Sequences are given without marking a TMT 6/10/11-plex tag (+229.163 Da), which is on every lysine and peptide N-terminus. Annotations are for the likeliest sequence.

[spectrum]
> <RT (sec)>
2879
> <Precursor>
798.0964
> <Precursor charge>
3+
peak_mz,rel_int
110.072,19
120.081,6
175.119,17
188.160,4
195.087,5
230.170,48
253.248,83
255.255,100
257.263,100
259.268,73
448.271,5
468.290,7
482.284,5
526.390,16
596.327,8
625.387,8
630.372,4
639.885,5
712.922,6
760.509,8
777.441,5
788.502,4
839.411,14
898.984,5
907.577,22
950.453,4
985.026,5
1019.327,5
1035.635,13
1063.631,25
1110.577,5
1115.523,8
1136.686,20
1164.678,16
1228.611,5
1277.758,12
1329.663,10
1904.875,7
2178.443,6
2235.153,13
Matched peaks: 175.119 [y1], 482.284 [y4], 596.327 [y5], 839.411 [y7], 1115.523 [y9], 1228.611 [y10], 1329.663 [y11], 788.502 [b3], 468.290 [b4 2+], 1063.631 [b5], 1164.678 [b6], 1277.758 [b7], 712.922 [b8 2+], 777.441 [b9 2+], 898.984 [b11 2+], 950.453 [y8-H2O], 760.509 [a3], 1035.635 [a5], 1136.686 [a6], 110.072 [imm(H)], 120.081 [imm(F)], 230.170 [whole tag]
Top hit: SNKFQTLFENENGHIR (high)
Formula: C100[13C]8H168N28[15N]2O31
Monoisotopic mass: 2391.2701 Da
Matched intensity: 36%
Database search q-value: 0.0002
Measured neutral mass: 2391.267 Da
Stretches of unproven order: S1-K3, N10-E11, G13-I15

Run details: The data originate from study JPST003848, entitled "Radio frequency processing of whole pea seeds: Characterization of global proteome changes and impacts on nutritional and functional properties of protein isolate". Species sampled: Lathyrus oleraceus subsp. oleraceus. Experimental condition: material: seed protein isolate. Cleavage enzyme: trypsin. Instrument for these spectra: Q Exactive.